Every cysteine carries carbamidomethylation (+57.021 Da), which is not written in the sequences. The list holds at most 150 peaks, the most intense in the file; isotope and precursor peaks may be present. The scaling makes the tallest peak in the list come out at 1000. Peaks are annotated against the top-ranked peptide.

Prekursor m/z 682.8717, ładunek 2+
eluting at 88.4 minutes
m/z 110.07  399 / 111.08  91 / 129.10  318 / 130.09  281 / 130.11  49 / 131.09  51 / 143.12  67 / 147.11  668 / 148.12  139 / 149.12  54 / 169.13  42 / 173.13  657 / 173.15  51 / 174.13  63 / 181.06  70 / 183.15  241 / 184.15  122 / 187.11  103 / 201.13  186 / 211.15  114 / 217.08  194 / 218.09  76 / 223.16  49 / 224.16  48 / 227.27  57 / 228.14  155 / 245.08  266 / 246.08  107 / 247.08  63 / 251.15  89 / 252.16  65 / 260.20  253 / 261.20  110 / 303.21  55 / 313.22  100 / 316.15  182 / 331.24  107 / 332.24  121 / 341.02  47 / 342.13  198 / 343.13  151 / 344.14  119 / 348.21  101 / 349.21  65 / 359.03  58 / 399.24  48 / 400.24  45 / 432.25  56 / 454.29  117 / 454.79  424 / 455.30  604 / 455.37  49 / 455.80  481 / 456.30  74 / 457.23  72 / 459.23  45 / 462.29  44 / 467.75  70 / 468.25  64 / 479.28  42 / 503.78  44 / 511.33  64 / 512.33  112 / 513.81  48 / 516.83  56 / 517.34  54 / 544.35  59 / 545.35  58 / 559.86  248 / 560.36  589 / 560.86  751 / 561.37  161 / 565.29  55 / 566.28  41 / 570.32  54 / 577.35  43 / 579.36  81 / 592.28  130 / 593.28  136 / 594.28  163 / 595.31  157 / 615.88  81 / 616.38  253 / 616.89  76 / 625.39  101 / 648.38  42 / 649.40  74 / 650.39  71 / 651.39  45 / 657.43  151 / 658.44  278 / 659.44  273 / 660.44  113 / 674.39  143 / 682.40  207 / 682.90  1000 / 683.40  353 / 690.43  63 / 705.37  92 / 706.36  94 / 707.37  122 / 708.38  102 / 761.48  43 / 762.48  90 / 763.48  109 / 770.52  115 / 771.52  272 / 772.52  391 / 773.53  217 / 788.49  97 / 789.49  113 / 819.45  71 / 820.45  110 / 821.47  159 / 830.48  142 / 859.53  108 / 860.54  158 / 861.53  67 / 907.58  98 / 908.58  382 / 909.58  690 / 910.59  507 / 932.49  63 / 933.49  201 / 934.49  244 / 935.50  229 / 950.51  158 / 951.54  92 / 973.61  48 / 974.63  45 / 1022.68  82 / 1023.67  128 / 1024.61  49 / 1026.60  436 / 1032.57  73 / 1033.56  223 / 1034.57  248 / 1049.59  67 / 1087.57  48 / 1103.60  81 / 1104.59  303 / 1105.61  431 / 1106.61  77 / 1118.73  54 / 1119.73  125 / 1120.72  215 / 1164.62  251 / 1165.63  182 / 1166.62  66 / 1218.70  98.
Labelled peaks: 147.11 (y1 +K) | 303.21 (y3 +GV) | 432.25 (y4 +E) | 595.31 (y5 +Y) | 708.38 (y6 +I) | 821.47 (y7 +L) | 950.51 (y8 +E) | 1049.59 (y9 +V) | 1164.62 (y10 +D) | 201.13 (b2 +TV) | 316.15 (b3 +D) | 933.49 (b8) | 129.10 (y1-H2O) | 130.09 (y1-NH3) | 932.49 (y8-H2O) | 1032.57 (y9-NH3) | 173.13 (a2) | 130.11 (y1-H2O iso1) | 131.09 (y1-NH3 iso1) | 148.12 (y1 iso1) | 174.13 (a2 iso1) | 1165.63 (y10 iso1) | 1166.62 (y10 iso2)
Putative IDs:
1. TVDVELIYEGVK | very strong
Formula: C62H101N13O21
Calculated monoisotopic mass: 1363.7235 Da
Explained intensity: 17%
Backbone bonds with an ion: 9 of 11
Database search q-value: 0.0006
Protein: Acetyl-CoA carboxylase 1 (ACACA, Q13085)
Organism: Homo sapiens
Measured neutral mass: 1363.729 Da
Specificity: one end was not made by the enzyme
Residues whose order the peaks leave open: T1-V2, G10-V11

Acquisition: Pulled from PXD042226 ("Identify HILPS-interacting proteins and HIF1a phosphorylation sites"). Derived from Homo sapiens. The sample: material: RNA pull-down eluate; treatment: bait: biotinylated antisense HILPS RNA (control). The protease used was trypsin. The instrument in this experiment was Q Exactive; ions were fragmented by HCD.